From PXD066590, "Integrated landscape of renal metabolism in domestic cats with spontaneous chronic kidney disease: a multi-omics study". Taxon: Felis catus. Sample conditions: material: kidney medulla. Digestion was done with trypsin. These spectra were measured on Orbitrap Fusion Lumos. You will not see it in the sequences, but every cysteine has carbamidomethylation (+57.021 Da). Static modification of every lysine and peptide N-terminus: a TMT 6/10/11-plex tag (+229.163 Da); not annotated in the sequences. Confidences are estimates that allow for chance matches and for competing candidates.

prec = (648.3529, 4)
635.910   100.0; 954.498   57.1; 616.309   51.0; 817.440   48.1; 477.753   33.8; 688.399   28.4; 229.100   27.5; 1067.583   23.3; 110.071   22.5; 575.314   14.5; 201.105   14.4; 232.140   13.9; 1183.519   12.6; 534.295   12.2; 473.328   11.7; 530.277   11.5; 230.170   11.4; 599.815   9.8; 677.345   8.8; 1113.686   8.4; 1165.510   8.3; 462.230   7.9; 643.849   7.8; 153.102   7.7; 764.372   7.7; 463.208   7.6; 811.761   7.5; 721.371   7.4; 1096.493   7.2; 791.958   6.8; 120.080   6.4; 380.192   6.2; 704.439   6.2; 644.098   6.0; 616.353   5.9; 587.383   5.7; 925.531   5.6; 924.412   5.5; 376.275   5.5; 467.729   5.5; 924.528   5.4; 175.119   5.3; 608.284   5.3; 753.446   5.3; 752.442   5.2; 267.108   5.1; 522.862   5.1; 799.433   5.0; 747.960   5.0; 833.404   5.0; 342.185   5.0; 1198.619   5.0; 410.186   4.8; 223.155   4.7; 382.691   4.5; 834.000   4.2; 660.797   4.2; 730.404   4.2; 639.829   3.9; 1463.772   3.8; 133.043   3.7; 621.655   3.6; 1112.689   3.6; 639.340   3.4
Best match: GENFSCTASHPELKTPK [0.99]
Mods: only the fixed ones
Elemental formula: C105[13C]12H187N26[15N]3O34S
Calculated mass: 2589.3830 Da
Error: -0.2 ppm
Backbone bonds with an ion: 11 of 16
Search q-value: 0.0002
Measured neutral mass: 2589.382 Da
Order taken from the database: G1-N3, T7-A8, L13-T15
Annotated peaks: 110.071: immonium H | 120.080: immonium F | 133.043: immonium C(cam) | 230.170: intact tag | 376.275: y1 | 473.328: y2 | 522.862: y5(2+) | 530.277: b3 | 587.383: y6(2+) | 635.910: y7(2+) | 643.849: precursor-H2O(4+) | 644.098: precursor-NH3(4+) | 660.797: b10(2+) | 677.345: b4 | 704.439: y8(2+) | 747.960: y9(2+) | 764.372: b5 | 834.000: y11(2+) | 924.412: b6 | 1096.493: b8 | 1165.510: b9-H2O | 1183.519: b9